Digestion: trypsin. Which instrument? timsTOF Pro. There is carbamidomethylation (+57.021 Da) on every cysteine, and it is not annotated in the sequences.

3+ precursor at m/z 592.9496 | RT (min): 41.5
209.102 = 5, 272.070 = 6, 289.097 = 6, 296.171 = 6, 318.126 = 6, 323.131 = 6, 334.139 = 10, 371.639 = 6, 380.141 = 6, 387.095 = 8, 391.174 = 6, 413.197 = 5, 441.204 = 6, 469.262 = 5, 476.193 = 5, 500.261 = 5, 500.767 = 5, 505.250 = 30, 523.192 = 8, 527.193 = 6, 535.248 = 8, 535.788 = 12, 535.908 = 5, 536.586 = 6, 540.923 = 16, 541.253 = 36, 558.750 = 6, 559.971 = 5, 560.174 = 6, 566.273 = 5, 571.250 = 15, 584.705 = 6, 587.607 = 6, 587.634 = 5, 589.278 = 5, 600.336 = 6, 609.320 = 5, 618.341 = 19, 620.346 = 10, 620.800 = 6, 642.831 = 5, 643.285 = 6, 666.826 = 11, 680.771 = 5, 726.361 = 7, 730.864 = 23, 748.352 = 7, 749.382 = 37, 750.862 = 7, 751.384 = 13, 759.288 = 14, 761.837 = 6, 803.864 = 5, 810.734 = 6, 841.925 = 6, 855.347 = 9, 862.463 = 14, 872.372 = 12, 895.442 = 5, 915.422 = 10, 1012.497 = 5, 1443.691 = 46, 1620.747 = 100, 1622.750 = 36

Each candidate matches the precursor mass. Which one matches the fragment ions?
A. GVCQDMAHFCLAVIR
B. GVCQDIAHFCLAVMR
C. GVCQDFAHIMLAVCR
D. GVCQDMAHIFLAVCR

C - GVCQDFAHIMLAVCR.

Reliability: 0.99
Fragment ions: 505.250 (y4) | 618.341 (y5) | 749.382 (y6) | 862.463 (y7) | 500.261 (y8(2+)) | 535.788 (y9(2+)) | 609.320 (y10(2+)) | 666.826 (y11(2+)) | 730.864 (y12(2+)) | 1620.747 (y13) | 540.923 (y13(3+)) | 318.126 (y2-NH3) | 209.102 (y3-NH3(2+)) | 1443.691 (y12-NH3) | 571.250 (b10-H2O(2+)) | 289.097 (CQ internal) | 334.139 (DFA internal) | 500.767 (y8(2+) iso1)